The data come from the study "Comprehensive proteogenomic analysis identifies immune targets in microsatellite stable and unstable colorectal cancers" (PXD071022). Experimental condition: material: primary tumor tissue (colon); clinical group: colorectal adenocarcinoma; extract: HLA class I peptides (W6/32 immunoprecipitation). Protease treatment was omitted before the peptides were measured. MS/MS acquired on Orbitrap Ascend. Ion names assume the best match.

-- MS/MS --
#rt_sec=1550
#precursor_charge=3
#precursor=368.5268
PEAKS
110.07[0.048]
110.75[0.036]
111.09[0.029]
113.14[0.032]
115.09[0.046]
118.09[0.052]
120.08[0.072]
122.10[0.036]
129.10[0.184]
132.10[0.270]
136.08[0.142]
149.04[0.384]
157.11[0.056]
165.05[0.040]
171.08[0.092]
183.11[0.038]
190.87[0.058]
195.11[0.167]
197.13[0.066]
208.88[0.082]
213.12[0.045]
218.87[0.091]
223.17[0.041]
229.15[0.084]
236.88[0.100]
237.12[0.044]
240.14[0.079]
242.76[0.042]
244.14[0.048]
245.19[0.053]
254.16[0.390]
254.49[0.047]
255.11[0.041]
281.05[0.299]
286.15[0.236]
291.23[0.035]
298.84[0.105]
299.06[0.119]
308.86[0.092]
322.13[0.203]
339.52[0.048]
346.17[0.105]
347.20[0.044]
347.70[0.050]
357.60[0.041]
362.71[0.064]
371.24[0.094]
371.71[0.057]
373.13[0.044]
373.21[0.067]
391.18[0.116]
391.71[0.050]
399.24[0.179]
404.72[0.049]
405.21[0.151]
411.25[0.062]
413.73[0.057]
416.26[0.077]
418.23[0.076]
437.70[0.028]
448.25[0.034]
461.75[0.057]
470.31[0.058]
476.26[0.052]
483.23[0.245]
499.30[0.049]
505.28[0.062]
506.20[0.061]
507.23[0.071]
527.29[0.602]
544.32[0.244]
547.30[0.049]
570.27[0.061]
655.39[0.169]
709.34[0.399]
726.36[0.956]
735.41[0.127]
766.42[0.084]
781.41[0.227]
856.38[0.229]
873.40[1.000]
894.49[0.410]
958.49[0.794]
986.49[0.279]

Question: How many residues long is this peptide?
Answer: Residue count: 9.

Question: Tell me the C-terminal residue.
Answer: V = valine.

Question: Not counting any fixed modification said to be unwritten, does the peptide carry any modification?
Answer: Yes, as follows: oxidation on M7.

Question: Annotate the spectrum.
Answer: y1+ +V (118.09) | b2+ +RP (254.16) | b4+ +ND (483.23) | b5+ +S (570.27) | b6+ +R (726.36) | b7+ +M[Oxidation] (873.40) | b8+ +L (986.49) | y4-CH4SO+ (470.31) | b6-NH3+ (709.34) | b7-NH3+ (856.38) | a8+ (958.49) | SRM[Oxidation] internal (391.18) | DSRM[Oxidation] internal (506.20)

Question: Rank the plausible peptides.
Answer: {"RPNDSRM[Oxidation]LV": "98%"}

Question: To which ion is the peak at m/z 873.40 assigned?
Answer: The ion b7+ accounts for m/z 873.40: the first 7 residues (RPNDSRM), charge 1+.

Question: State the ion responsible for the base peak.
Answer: m/z 873.40 is assigned as b7+, that is, the first 7 residues (RPNDSRM), charge 1+.

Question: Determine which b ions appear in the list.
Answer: b2, b4, b5, b6, b7 and b8.